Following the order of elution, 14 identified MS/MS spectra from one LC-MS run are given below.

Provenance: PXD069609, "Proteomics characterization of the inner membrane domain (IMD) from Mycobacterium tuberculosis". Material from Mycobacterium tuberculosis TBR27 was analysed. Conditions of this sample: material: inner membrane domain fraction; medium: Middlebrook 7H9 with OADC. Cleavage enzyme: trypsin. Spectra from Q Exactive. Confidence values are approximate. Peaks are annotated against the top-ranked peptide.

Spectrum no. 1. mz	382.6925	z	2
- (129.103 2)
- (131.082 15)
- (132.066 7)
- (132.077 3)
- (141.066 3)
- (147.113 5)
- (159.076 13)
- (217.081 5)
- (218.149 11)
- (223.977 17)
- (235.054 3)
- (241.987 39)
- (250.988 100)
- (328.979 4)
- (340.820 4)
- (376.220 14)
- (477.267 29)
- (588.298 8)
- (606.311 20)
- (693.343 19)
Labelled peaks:
y1 147.113
y2 218.149
y4 376.220
y5 477.267
y6 606.311
y7 693.343
b2 159.076
y1-H2O 129.103
y6-H2O 588.298
b2-H2O 141.066
a2 131.082
internal-SE 217.081
Match: ASETSAAK
Match probability: 99%
Competing matches: none found
Calculated monoisotopic mass: 763.3712 Da
Precursor mass error: -1.0 ppm
Explained intensity: 45%
Precursor neutral mass: 763.370 Da

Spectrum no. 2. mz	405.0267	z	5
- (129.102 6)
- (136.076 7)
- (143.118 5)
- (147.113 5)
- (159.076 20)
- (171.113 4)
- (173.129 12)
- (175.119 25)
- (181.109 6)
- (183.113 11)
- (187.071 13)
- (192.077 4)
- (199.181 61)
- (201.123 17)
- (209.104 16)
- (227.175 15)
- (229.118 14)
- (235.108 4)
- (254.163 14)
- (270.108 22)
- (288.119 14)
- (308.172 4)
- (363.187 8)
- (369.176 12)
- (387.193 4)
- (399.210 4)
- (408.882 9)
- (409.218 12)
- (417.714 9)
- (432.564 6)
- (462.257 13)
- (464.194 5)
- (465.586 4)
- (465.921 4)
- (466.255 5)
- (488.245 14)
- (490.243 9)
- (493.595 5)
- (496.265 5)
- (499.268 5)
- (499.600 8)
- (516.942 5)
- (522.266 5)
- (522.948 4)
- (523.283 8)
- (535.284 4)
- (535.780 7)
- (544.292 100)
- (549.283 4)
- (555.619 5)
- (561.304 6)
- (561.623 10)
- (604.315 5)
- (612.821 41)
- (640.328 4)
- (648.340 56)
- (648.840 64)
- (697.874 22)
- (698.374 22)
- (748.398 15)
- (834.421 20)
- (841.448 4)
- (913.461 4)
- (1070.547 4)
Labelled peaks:
y1 175.119
y3 399.210
y4 496.265
y8 834.421
y8++ 417.714
y10++ 544.292
y11++ 612.821
y11+++ 408.882
y12++ 648.340
y12+++ 432.564
y13++ 697.874
y13+++ 465.586
y14++ 748.398
y14+++ 499.268
y15+++ 522.948
b2 227.175
y10-NH3 1070.547
y10-NH3++ 535.780
a2 199.181
internal-VA-CO 143.118
internal-DA-CO 159.076
internal-VA 171.113
internal-TV-CO 173.129
internal-AH-CO 181.109
internal-TV-H2O 183.113
internal-DA 187.071
internal-TV 201.123
internal-AH 209.104
internal-LD 229.118
internal-PR 254.163
internal-DAT-H2O 270.108
internal-DAT 288.119
internal-VAH 308.172
internal-DATV 387.193
internal-TVAH 409.218
internal-AHPR 462.257
y13+++ iso1 465.921
y13+++ iso2 466.255
y14+++ iso1 499.600
y15+++ iso1 523.283
y12++ iso1 648.840
y13++ iso1 698.374
Match: ILLDATVAHPRPPSGPSHR
Match probability: 99%
Competing matches: none found
Calculated monoisotopic mass: 2020.0966 Da
Precursor mass error: +0.2 ppm
Explained intensity: 84%
Precursor neutral mass: 2020.097 Da

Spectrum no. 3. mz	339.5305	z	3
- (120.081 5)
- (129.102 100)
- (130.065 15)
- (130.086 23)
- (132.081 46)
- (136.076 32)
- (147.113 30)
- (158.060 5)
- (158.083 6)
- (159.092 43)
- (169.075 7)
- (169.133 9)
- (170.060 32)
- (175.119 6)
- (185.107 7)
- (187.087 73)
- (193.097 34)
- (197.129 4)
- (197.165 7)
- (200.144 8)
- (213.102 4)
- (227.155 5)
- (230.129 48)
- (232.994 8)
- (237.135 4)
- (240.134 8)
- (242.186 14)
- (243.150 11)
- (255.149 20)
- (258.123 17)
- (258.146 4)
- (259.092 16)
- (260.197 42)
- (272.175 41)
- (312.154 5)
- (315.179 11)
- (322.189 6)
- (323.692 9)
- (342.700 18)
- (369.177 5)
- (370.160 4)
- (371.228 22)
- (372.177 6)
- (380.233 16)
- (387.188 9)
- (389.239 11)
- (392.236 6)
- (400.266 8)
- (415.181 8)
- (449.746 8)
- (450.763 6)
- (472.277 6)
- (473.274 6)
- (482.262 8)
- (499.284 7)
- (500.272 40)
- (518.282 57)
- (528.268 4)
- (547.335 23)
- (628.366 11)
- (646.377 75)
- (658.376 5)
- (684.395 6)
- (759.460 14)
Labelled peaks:
y1 147.113
y2 260.197
y3 389.239
y4 518.282
y5 646.377
y5++ 323.692
y6 759.460
y6++ 380.233
y7++ 473.274
b2 258.123
y1-H2O 129.102
y1-NH3 130.086
y2-H2O 242.186
y3-H2O 371.228
y4-H2O 500.272
y5-NH3++ 315.179
a2 230.129
internal-KE-H2O 240.134
internal-KE 258.146
internal-EE 259.092
internal-KEE-H2O 369.177
internal-EEL 372.177
internal-KEE 387.188
immonium W 159.092
Match: AWIKEELK
Match probability: 99%
Competing matches: none found
Calculated monoisotopic mass: 1015.5702 Da
Precursor mass error: -0.6 ppm
Explained intensity: 54%
Precursor neutral mass: 1015.570 Da

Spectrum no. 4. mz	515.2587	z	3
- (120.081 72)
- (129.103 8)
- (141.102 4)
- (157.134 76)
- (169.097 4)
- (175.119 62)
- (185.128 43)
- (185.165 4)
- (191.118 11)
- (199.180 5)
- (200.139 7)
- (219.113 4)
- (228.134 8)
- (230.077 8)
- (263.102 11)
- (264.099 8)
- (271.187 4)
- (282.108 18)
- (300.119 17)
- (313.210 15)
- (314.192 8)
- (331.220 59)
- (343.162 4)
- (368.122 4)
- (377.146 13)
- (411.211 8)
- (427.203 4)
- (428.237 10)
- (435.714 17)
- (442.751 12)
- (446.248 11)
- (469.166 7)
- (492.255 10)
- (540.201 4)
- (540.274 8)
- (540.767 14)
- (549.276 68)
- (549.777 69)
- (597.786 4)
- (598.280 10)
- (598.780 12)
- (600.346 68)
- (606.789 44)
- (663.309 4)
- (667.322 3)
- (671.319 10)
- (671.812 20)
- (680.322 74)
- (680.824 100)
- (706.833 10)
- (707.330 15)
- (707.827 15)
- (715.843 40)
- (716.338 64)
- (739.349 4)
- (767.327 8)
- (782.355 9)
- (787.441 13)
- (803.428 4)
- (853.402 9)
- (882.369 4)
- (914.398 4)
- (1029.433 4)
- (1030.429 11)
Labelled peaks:
y1 175.119
y2 331.220
y3 446.248
y7++ 435.714
y9++ 549.276
y10++ 606.789
y11++ 680.322
y12++ 715.843
b2 185.128
b9++ 492.255
y2-H2O 313.210
y3-H2O 428.237
y6-NH3 782.355
y7-NH3++ 427.203
y9-H2O++ 540.274
y10-H2O++ 597.786
y11-H2O++ 671.319
y11-NH3++ 671.812
y12-H2O++ 706.833
y12-NH3++ 707.330
a2 157.134
internal-AF-CO 191.118
internal-NL-CO 200.139
internal-AF 219.113
internal-NL 228.134
internal-DN 230.077
internal-FD 263.102
internal-DNL 343.162
internal-HDD 368.122
internal-FDN 377.146
internal-THDD 469.166
immonium F 120.081
y9++ iso1 549.777
y11++ iso1 680.824
y12-NH3++ iso1 707.827
y12++ iso1 716.338
Match: LAFDNLATHDDRR
Match probability: 99%
Competing matches: none found
Calculated monoisotopic mass: 1542.7539 Da
Precursor mass error: +0.2 ppm
Explained intensity: 79%
Precursor neutral mass: 1542.754 Da

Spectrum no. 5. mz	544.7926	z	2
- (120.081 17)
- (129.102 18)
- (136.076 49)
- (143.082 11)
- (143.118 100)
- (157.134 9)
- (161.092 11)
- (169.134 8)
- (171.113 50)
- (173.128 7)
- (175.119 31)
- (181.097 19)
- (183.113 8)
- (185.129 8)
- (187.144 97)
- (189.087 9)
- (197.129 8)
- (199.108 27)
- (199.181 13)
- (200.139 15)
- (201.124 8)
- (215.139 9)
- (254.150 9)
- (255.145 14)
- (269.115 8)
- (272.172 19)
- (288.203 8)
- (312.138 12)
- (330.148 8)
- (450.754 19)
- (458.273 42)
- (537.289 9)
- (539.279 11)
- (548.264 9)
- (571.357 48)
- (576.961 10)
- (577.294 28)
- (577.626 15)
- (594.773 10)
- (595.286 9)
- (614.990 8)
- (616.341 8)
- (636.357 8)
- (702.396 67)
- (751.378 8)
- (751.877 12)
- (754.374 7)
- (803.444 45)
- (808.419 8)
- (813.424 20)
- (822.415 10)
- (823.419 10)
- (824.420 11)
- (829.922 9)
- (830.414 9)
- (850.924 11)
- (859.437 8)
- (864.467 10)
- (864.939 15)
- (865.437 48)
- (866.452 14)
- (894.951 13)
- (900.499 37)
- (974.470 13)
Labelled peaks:
y1 175.119
y2 272.172
y4 458.273
y5 571.357
y6 702.396
y7 803.444
y8 900.499
y8++ 450.754
b2 189.087
y2-NH3 255.145
a2 161.092
internal-PTM-H2O 312.138
internal-PTM 330.148
Match: STPTMLSVPR
Match probability: 99%
Competing matches: none found
Calculated monoisotopic mass: 1087.5696 Da
Precursor mass error: +1.0 ppm
Explained intensity: 29%
Precursor neutral mass: 1087.571 Da

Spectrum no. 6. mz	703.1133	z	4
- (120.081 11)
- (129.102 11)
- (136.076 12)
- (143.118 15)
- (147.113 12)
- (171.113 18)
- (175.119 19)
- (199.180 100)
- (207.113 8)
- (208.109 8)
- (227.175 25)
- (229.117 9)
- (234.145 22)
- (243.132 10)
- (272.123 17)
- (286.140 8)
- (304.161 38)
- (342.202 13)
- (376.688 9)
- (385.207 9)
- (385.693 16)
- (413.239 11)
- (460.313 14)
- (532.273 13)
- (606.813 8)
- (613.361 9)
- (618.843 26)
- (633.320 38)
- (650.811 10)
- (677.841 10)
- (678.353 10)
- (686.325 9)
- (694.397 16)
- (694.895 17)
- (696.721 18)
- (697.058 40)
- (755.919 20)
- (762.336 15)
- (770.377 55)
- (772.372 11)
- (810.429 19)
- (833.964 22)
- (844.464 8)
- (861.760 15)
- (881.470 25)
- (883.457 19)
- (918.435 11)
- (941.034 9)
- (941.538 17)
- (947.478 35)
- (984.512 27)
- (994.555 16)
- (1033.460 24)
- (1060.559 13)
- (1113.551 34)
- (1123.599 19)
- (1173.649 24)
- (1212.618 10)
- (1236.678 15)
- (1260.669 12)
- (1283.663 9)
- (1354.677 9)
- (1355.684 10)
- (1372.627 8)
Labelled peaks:
y1 175.119
y2 304.161
y4 532.273
y5 633.320
y6 770.377
y6++ 385.693
y7 883.457
y8 984.512
y9 1113.551
y10 1212.618
y10++ 606.813
y11 1283.663
y23+++ 861.760
b2 227.175
b3 342.202
y6-H2O++ 376.688
a2 199.180
internal-VA-CO 143.118
internal-VA 171.113
internal-LD 229.117
internal-DGV 272.123
internal-LDG 286.140
internal-LDGV 385.207
immonium F 120.081
Match: LLDGVFIDRDDPVAAVETLHTVEER
Match probability: 99%
Competing matches: none found
Calculated monoisotopic mass: 2808.4294 Da
Precursor mass error: -1.9 ppm
Explained intensity: 46%
Precursor neutral mass: 2808.424 Da

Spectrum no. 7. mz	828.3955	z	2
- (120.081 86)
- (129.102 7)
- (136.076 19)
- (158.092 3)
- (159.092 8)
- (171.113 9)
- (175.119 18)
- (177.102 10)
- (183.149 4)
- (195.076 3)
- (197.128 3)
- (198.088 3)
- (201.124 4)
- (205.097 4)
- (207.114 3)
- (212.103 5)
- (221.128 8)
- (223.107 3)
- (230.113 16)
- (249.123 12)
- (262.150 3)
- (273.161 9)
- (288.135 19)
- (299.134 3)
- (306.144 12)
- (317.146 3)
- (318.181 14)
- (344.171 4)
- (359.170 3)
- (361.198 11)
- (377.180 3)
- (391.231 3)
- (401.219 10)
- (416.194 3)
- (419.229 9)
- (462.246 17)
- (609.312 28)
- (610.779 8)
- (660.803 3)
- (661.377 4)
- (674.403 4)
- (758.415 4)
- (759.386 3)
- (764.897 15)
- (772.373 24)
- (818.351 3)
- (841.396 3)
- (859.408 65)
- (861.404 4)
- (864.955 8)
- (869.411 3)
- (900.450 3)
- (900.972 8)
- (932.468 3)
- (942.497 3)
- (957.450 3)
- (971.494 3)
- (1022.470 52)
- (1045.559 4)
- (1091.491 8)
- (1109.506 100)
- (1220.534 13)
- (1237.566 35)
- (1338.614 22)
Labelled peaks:
y1 175.119
y2 361.198
y3 462.246
y4 609.312
y5 772.373
y6 859.408
y7 1022.470
y8 1109.506
y9 1237.566
y10 1338.614
b2 171.113
b3 318.181
b4 419.229
y1-NH3 158.092
y2-NH3 344.171
y6-H2O 841.396
y8-H2O 1091.491
y9-NH3 1220.534
y10-H2O++ 660.803
b4-H2O 401.219
a4 391.231
internal-GF-CO 177.102
internal-GF 205.097
internal-TQ-H2O 212.103
internal-FT-CO 221.128
internal-TQ 230.113
internal-FT 249.123
internal-TW 288.135
internal-TQS-H2O 299.134
internal-GFT 306.144
internal-TQS 317.146
internal-FTQ-H2O 359.170
internal-FTQ 377.180
immonium F 120.081
immonium Y 136.076
immonium W 159.092
Match: LGFTQSYSYFTWR
Match probability: 99%
Competing matches: none found
Calculated monoisotopic mass: 1654.7780 Da
Precursor mass error: -0.9 ppm
Explained intensity: 84%
Precursor neutral mass: 1654.776 Da

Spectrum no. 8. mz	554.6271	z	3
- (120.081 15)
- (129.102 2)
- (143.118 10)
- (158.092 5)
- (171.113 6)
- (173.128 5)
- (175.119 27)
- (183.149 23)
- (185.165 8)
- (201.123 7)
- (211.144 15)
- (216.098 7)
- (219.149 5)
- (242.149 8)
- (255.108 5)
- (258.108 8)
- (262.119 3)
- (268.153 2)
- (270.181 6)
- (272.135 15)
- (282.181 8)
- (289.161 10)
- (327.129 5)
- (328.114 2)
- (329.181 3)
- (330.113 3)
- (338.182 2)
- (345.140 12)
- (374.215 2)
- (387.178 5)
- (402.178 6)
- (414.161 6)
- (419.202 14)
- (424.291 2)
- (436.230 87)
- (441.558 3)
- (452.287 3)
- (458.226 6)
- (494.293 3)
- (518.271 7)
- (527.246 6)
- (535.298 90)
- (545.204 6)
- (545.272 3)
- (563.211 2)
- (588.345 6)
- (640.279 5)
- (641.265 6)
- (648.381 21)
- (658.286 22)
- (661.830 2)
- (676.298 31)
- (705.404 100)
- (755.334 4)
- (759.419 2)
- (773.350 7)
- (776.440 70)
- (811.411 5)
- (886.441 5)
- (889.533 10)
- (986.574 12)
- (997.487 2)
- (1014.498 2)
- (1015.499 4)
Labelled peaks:
y1 175.119
y2 289.161
y3 436.230
y4 535.298
y4++ 268.153
y5 648.381
y6 705.404
y7 776.440
y8 889.533
y9 986.574
b2 201.123
b3 329.181
b4 458.226
b6 676.298
b7 773.350
b8 886.441
b10 1014.498
y1-NH3 158.092
y2-NH3 272.135
y3-NH3 419.202
y4-NH3 518.271
y7-NH3 759.419
b5-H2O 527.246
b6-H2O 658.286
b7-H2O 755.334
a2 173.128
internal-GL-CO 143.118
internal-GL 171.113
internal-PL-CO 183.149
internal-PL 211.144
internal-SQ 216.098
internal-LAG 242.149
internal-QE 258.108
internal-FN 262.119
internal-GLV 270.181
internal-PLA 282.181
internal-SQE-H2O 327.129
internal-SQE 345.140
internal-PLAGL 452.287
immonium F 120.081
Match: LSQESMPLAGLVFNR
Match probability: 99%
Competing matches: none found
Calculated monoisotopic mass: 1660.8607 Da
Precursor mass error: -0.7 ppm
Explained intensity: 88%
Precursor neutral mass: 1660.859 Da

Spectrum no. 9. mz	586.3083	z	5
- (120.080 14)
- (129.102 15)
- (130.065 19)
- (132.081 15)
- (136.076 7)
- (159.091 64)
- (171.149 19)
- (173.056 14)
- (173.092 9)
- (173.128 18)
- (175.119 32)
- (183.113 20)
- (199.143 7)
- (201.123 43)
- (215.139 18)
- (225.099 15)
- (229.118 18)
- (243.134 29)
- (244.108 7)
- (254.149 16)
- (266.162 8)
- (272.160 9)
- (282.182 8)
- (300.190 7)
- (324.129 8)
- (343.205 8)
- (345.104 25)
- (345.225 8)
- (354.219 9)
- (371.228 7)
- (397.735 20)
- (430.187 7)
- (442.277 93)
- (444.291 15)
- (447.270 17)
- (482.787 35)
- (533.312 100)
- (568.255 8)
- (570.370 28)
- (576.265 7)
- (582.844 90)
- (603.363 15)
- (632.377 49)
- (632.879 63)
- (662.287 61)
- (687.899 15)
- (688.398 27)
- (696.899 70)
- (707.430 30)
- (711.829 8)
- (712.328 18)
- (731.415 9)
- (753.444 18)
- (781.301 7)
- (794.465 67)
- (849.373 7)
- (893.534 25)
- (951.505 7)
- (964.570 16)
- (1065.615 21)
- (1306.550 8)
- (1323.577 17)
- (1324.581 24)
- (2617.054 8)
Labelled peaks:
y1 175.119
y3 345.225
y4 442.277
y5 570.370
y6 707.430
y6++ 354.219
y7 794.465
y7++ 397.735
y8 893.534
y8++ 447.270
y9 964.570
y9++ 482.787
y10 1065.615
y10++ 533.312
y11++ 582.844
y12++ 632.377
y13++ 696.899
y14++ 753.444
b2 244.108
b3 430.187
b10++ 576.265
b12 1323.577
b12++ 662.287
b13++ 711.829
y13-H2O++ 687.899
internal-VV-CO 171.149
internal-GD 173.056
internal-TA 173.092
internal-VT-CO 173.128
internal-VT-H2O 183.113
internal-VV 199.143
internal-VT 201.123
internal-LE-CO 215.139
internal-SH 225.099
internal-DL 229.118
internal-LE 243.134
internal-VTA-H2O 254.149
internal-HK 266.162
internal-VTA 272.160
internal-VVT-H2O 282.182
internal-VVT 300.190
internal-HAD 324.129
internal-GDGD 345.104
internal-VVTA 371.228
immonium W 159.091
y12++ iso1 632.879
b12 iso1 1324.581
Match: WGWIHADLGDGDVLEVVTAVSHKPGLR
Match probability: 99%
Competing matches: none found
Calculated monoisotopic mass: 2926.5090 Da
Precursor mass error: -1.3 ppm
Explained intensity: 86%
Precursor neutral mass: 2926.505 Da

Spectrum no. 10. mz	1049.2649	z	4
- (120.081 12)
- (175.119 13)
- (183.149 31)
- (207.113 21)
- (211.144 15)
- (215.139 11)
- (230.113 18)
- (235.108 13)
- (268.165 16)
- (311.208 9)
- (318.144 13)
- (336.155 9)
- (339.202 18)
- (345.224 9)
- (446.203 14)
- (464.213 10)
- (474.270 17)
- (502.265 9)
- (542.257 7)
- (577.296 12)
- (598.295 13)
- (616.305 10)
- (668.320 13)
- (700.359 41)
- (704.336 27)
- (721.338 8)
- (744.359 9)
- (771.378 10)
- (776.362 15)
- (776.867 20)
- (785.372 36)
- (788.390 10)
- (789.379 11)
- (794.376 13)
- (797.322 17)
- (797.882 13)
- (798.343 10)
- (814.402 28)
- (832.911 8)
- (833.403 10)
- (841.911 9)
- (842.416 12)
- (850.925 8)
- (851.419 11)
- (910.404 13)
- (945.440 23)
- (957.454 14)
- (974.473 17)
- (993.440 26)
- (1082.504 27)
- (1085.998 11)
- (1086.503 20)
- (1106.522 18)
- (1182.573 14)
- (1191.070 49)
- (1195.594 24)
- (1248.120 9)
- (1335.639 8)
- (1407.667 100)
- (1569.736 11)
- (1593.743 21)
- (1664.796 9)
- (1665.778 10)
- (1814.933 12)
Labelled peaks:
y1 175.119
y3 345.224
y4 474.270
y6 700.359
y7 814.402
y8 945.440
y9 1082.504
y10 1195.594
y10++ 598.295
y12 1407.667
y12++ 704.336
y13 1593.743
y14 1664.796
y19++ 1085.998
y21++ 1191.070
b2 235.108
b3 336.155
b4 464.213
b5 577.296
b9 957.454
b15++ 794.376
b16++ 850.925
y21-NH3++ 1182.573
b3-H2O 318.144
b4-H2O 446.203
b6-H2O 616.305
b15-H2O 1569.736
b15-H2O++ 785.372
b16-H2O++ 841.911
a2 207.113
internal-LP-CO 183.149
internal-LP 211.144
internal-LT 215.139
internal-TQ 230.113
internal-PIG 268.165
internal-PIGA 339.202
internal-PIGAY 502.265
immonium F 120.081
b16-H2O++ iso1 842.416
b16++ iso1 851.419
y19++ iso1 1086.503
y14 iso1 1665.778
Match: SFTQIGADHGPFDLTLLPIGAYNTAWPDIHMNPEEAVR
Match probability: 99%
Competing matches: none found
Calculated monoisotopic mass: 4193.0317 Da
Precursor mass error: -0.3 ppm
Explained intensity: 74%
Precursor neutral mass: 4193.030 Da

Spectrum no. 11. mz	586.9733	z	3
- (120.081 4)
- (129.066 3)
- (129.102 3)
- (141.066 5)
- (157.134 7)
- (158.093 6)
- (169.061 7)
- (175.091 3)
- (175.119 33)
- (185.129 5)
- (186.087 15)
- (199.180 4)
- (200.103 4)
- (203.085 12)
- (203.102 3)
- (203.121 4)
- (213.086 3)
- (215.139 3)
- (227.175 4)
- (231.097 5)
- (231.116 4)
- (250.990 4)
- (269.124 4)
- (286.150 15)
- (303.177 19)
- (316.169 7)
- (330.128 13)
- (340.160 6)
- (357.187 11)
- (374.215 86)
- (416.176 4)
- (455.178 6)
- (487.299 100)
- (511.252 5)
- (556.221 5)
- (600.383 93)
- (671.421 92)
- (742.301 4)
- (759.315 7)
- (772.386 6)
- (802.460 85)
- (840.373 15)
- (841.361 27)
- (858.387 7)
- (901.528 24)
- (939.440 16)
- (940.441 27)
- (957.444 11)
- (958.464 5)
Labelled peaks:
y1 175.119
y2 303.177
y3 374.215
y4 487.299
y5 600.383
y6 671.421
y7 802.460
y8 901.528
b2 186.087
b4 416.176
b7 759.315
b8 858.387
b9 957.444
y2-NH3 286.150
y3-NH3 357.187
b2-NH3 169.061
b3-H2O 269.124
b5-H2O 511.252
b8-H2O 840.373
b8-NH3 841.361
b9-H2O 939.440
a2 158.093
internal-AL-CO 157.134
internal-MA-CO 175.091
internal-AL 185.129
internal-LI-CO 199.180
internal-AQ 200.103
internal-MA 203.085
internal-TE-CO 203.102
internal-VM-CO 203.121
internal-TE-H2O 213.086
internal-LI 227.175
internal-TE 231.097
internal-VM 231.116
internal-MAL 316.169
internal-DDV 330.128
Match: ANTEIDDVVMALIAQR
Match probability: 99%
Competing matches: none found
Calculated monoisotopic mass: 1757.8982 Da
Precursor mass error: -0.1 ppm
Explained intensity: 90%
Precursor neutral mass: 1757.898 Da

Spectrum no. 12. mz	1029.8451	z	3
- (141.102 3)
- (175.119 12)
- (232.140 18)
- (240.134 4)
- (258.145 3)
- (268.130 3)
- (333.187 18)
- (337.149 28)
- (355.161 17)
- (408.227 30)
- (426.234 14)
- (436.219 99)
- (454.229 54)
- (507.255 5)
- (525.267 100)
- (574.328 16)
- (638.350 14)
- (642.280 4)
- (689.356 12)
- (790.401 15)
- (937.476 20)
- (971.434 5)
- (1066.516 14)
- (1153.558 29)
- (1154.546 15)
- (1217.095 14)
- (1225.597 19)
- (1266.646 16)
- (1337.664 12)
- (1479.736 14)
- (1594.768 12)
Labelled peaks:
y1 175.119
y2 232.140
y3 333.187
y5 574.328
y6 689.356
y7 790.401
y8 937.476
y9 1066.516
y10 1153.558
y11 1266.646
y12 1337.664
y14 1479.736
y15 1594.768
y26++ 1225.597
b3 268.130
b4 355.161
b5 454.229
b6 525.267
b7 638.350
y26-NH3++ 1217.095
b4-H2O 337.149
b5-H2O 436.219
b6-H2O 507.255
a3 240.134
a5 426.234
internal-SVA 258.145
y10 iso1 1154.546
Match: (pyro)-QGVSVALPSAGSGGGATIDAAALSEFTDQITGR
Match probability: 99%
Competing matches: none found
Calculated monoisotopic mass: 3086.5156 Da
Precursor mass error: -0.7 ppm
Explained intensity: 93%
Precursor neutral mass: 3086.513 Da

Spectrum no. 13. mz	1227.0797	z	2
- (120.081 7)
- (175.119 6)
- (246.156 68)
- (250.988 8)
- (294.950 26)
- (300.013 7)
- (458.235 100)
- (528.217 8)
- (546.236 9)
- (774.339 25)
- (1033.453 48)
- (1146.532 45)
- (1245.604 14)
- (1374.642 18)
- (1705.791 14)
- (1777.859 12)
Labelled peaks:
y1 175.119
y2 246.156
y4 458.235
y7 774.339
y10 1033.453
y11 1146.532
y12 1245.604
y13 1374.642
y16 1705.791
b7-H2O 546.236
immonium F 120.081
Match: GGFSGGTIASMLEVLSTASNDPDAR
Match probability: 90%
Competing matches: none found
Calculated monoisotopic mass: 2452.1540 Da
Precursor mass error: -3.7 ppm
Explained intensity: 85%
Precursor neutral mass: 2452.145 Da

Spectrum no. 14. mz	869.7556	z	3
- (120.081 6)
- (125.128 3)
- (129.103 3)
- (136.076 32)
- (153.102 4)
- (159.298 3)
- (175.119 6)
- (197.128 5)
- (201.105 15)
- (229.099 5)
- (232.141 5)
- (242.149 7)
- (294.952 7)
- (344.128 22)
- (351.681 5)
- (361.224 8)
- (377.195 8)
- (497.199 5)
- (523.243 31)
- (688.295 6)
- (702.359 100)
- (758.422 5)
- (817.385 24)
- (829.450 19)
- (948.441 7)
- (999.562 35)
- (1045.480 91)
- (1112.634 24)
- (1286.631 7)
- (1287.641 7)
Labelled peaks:
y1 175.119
y3 377.195
y6 702.359
y6++ 351.681
y7 817.385
y9 1045.480
y9++ 523.243
b3 242.149
b10 999.562
b13 1286.631
b2-H2O 153.102
internal-PV 197.128
internal-PM-CO 201.105
internal-PM 229.099
internal-PMD 344.128
immonium F 120.081
immonium Y 136.076
b13 iso1 1287.641
Match: LGAFPIGPVFGDDYLPMDPVEAMR
Match probability: 90%
Competing matches: none found
Calculated monoisotopic mass: 2606.2549 Da
Precursor mass error: -3.8 ppm
Explained intensity: 81%
Precursor neutral mass: 2606.245 Da